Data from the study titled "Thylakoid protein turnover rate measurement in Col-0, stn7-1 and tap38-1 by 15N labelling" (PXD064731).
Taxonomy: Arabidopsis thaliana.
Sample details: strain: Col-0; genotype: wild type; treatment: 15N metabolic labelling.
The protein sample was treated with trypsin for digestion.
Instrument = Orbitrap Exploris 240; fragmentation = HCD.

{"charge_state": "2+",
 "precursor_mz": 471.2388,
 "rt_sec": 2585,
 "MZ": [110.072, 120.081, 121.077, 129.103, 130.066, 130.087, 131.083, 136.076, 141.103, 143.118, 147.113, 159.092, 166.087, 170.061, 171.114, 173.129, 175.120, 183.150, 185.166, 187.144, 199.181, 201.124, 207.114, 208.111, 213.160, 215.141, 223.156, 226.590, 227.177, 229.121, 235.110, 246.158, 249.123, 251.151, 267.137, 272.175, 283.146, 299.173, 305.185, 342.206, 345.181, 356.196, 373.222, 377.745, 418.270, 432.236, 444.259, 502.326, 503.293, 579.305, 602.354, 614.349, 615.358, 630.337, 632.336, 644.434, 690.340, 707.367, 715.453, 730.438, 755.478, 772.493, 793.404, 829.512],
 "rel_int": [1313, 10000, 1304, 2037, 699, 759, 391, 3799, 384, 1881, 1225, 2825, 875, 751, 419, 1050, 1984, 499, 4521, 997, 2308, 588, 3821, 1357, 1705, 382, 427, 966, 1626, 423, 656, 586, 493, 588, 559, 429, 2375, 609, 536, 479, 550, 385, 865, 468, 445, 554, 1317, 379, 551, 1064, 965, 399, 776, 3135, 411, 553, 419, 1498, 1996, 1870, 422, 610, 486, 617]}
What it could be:
  SFQFWAR (90%)
  FYWAPTR at M+1 (5%)
PTMs: none
Error: +8.0 ppm
Share of listed intensity explained: 29%
Bonds covered: 5 of 6
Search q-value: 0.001
Neutral mass: 940.463 Da
Residues the ladder does not order: S1-F2
Ion assignments, taking the likeliest candidate: 120.08 = Imm-F, 159.09 = Imm-W, 175.12 = y1, 207.11 = a2, 235.11 = b2, 246.16 = y2, 432.24 = y3, 579.31 = y4, 690.34 = y5-NH3, 707.37 = y5
Probable co-eluting peptide: LVEVLLEK/2 at m/z 471.80, with 147.11 = y1, 213.16 = b2, 342.21 = b3, 502.33 = y4, 730.44 = y6, 829.51 = y7